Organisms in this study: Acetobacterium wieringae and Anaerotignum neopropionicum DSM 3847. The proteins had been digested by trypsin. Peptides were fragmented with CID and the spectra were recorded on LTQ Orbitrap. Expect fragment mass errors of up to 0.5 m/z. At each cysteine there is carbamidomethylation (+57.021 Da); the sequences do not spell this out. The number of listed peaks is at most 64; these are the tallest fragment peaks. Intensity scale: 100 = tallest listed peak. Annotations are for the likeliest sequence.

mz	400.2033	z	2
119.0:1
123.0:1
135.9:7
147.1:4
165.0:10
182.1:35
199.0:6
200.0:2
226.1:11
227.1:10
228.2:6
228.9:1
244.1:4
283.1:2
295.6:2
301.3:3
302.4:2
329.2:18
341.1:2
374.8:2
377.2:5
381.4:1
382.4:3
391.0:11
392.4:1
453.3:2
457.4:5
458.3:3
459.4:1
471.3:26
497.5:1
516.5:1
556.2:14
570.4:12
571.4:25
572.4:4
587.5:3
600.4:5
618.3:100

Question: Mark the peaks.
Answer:
- 182.1: y1
- 329.2: y2
- 556.2: y5
- 244.1: b2
- 471.3: b5
- 618.3: b6
- 165.0: y1-NH3
- 226.1: b2-H2O
- 600.4: b6-H2O
- 391.0: precursor-H2O++
- 135.9: Y immonium

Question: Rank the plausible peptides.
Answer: DKGGIFY
Confidence in the match: 0.95
Lower-ranked matches: -